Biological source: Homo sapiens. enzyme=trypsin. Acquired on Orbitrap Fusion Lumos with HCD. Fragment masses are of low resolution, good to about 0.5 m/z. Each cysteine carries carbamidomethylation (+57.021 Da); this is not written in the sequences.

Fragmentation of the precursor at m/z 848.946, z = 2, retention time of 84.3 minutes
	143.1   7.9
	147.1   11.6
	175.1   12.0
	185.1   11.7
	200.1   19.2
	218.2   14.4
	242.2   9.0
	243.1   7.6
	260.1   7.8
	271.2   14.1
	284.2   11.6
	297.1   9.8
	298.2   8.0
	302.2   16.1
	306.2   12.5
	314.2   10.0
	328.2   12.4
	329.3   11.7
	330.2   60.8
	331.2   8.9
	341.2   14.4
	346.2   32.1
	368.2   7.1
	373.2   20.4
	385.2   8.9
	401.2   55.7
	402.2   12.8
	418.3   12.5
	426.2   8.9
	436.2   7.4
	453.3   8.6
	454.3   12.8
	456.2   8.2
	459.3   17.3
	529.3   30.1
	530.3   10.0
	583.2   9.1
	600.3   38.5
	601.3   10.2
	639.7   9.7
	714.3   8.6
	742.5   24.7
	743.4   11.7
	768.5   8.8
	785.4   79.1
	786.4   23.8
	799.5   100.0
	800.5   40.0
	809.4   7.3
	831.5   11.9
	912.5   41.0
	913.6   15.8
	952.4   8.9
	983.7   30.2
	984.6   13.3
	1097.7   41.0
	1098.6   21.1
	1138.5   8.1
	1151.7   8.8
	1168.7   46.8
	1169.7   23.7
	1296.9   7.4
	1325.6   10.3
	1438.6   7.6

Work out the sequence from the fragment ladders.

The 2+ precursor at m/z 848.946 corresponds to a neutral mass of 1695.877 Da.

The y series is read from the C-terminus and starts from water plus a proton (19.018):
y1 147.1: +128.1 = K/Q
y2 218.2: +71.1 = A
y3 346.2: +128.0 = K/Q
y4 459.3: +113.1 = L/I
y6 742.5: +283.2 = a gap consistent with P + W
y7 799.5: +57.0 = G
y8 912.5: +113.0 = L/I
y9 983.7: +71.2 = A
y10 1097.7: +114.0 = N
y11 1168.7: +71.0 = A
y12 1296.9: +128.2 = K/Q
y14 1438.6: +141.7 = a gap consistent with A + A
Last y -> MH+ (whole peptide): 258.3 = a gap consistent with E + E

b ladder, read from the N-terminal end, beginning with a proton (1.007):
b? 330.2: +329.2 = an unread stretch
b? 401.2: +71.0 = A
b? 529.3: +128.1 = K/Q
b? 600.3: +71.0 = A
b? 714.3: +114.0 = N
b? 785.4: +71.1 = A

The complement of y 1438.6 lies 70.9 from b 330.2: A

Sequence with mass gaps: [258.3]AA(K/Q)ANALG[283.2]L(K/Q)A(K/Q). Read L as L or I.

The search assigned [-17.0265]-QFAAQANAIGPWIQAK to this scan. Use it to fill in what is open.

258.3: [-17.0265]-QF, 258.100 by calculation
283.2: PW, 283.132 by calculation
Its calculated mass is 1695.873 Da, and the precursor gives 1695.877.

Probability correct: 0.99
Peak annotations: y1 = 147.1 | y2-H2O = 200.1 | y2 = 218.2 | b2-NH3 = 242.2 | a3 = 302.2 | y3-H2O = 328.2 | b3 = 330.2 | y3 = 346.2 | a4 = 373.2 | b4 = 401.2 | b4 iso1 = 402.2 | y4 = 459.3 | b5 = 529.3 | b5 iso1 = 530.3 | b6-NH3 = 583.2 | b6 = 600.3 | b6 iso1 = 601.3 | b7 = 714.3 | y6 = 742.5 | y6 iso1 = 743.4 | b8 = 785.4 | b8 iso1 = 786.4 | y7 = 799.5 | y7 iso1 = 800.5 | y8 = 912.5 | y8 iso1 = 913.6 | y9 = 983.7 | y9 iso1 = 984.6 | y10 = 1097.7 | y10 iso1 = 1098.6 | y11-NH3 = 1151.7 | y11 = 1168.7 | y11 iso1 = 1169.7 | y12 = 1296.9 | y14 = 1438.6